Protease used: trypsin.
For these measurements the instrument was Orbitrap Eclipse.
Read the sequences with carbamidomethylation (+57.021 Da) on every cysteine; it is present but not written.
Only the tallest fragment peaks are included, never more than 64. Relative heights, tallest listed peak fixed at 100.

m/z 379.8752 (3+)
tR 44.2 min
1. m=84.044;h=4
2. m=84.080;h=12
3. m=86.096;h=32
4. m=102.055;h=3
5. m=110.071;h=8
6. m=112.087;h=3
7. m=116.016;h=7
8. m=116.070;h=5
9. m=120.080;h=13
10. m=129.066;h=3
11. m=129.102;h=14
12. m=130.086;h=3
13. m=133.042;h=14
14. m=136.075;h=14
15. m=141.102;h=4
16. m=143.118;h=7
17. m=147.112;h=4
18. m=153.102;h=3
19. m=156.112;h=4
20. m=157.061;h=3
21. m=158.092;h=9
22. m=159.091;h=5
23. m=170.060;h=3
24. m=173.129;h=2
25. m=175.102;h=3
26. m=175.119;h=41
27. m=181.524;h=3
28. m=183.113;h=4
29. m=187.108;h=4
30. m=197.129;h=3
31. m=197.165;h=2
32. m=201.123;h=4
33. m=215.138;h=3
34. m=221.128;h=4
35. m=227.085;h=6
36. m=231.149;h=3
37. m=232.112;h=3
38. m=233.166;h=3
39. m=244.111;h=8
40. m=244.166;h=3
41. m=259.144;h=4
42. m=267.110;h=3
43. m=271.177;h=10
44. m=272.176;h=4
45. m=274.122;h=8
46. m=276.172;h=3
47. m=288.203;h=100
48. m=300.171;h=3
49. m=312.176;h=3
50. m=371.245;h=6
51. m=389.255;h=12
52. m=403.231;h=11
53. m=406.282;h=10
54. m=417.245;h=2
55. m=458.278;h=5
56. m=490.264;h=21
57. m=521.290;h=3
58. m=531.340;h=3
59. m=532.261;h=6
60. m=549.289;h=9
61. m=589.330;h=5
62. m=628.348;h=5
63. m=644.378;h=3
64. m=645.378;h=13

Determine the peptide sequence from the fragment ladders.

Since the precursor at m/z 379.8752 has charge 3+, its neutral mass is 1136.604 Da.

y ladder, read from the C-terminal end, beginning with water plus a proton (19.018):
y1 175.119: +156.101 = R
y2 288.203: +113.084 = L/I
y3 403.231: +115.028 = D
y4 490.264: +87.033 = S
y5 589.330: +99.066 = V
What is left from the last y ion to MH+: 548.28 = an unassigned stretch

b ions, from the N-terminus, starting at a proton (1.007):
b2 276.172: +275.165 = a gap consistent with F + K
b3 389.255: +113.083 = L/I
b4 549.289: +160.034 = C(+57.02)

So far the sequence reads (275.165 Da)LCVSDLR, with masses in place of the unread parts. Mass does not tell L from I, so L stands for either.

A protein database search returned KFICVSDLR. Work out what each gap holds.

275.165: KF, 275.163 by calculation
Total: 1136.601 Da calculated, 1136.604 Da from the precursor.

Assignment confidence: very strong, 99%
Assignments: 84.080 -> K-NH3 immonium | 86.096 -> L/I immonium | 112.087 -> R-NH3 immonium | 120.080 -> F immonium | 133.042 -> C(cam) immonium | 158.092 -> y1-NH3 | 175.119 -> y1 | 187.108 -> VS internal | 259.144 -> b2-NH3 | 271.177 -> y2-NH3 | 274.122 -> IC internal | 276.172 -> b2 | 288.203 -> y2 | 371.245 -> b3-H2O | 389.255 -> b3 | 403.231 -> y3 | 490.264 -> y4 | 521.290 -> a4 | 532.261 -> b4-NH3 | 549.289 -> b4 | 589.330 -> y5